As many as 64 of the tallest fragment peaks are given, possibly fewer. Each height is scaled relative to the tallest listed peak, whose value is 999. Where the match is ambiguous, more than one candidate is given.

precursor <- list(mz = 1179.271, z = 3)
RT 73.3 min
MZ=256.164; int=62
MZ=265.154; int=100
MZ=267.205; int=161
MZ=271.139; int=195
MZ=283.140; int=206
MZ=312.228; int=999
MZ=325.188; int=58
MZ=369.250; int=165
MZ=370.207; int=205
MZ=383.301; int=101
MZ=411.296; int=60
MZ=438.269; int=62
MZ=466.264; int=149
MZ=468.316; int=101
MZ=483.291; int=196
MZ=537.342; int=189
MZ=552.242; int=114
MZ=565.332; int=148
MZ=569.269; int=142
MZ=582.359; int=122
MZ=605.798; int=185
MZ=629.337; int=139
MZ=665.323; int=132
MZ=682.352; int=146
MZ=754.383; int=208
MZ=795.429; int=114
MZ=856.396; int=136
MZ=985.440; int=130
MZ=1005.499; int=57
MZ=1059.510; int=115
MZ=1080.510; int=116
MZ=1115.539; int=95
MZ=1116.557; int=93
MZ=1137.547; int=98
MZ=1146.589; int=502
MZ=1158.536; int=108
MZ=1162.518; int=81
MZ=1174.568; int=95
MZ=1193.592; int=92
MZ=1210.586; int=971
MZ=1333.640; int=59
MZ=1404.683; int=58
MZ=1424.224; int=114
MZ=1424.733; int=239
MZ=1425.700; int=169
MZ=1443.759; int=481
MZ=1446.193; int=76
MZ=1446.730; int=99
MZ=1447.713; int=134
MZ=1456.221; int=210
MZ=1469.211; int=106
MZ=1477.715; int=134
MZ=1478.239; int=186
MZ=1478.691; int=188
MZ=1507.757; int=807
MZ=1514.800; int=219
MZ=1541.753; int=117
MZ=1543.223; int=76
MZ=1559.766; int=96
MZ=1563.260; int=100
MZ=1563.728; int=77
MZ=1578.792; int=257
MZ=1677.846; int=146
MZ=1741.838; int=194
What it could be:
1. VIVVGNPANTNALIC(cam)SK(carb)YAPSIPKENFTAM(ox)TR [35%]
Annotation: 856.396: y7 | 985.440: y8 | 1210.586: y10 | 605.798: y10++ | 1507.757: y13 | 754.383: y13++ | 1578.792: y14 | 1741.838: y15 | 1080.510: y18++ | 1193.592: y20++ | 1477.715: y26++ | 1563.260: y28++ | 312.228: b3 | 411.296: b4 | 468.316: b5 | 582.359: b6 | 1146.589: y10-CH4SO | 1443.759: y13-CH4SO | 1514.800: y14-CH4SO | 1677.846: y15-CH4SO | 1469.211: y26-NH3++ | 565.332: b6-NH3 | 383.301: a4 | 256.164: int. VVG | 271.139: int. VGN | 283.140: int. NPA | 369.250: int. IVVG | 370.207: int. VVGN | 569.269: int. PANTNA

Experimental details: The sample was obtained from Dreissena polymorpha. Digestion of the proteins employed trypsin. Source instrument: Q Exactive.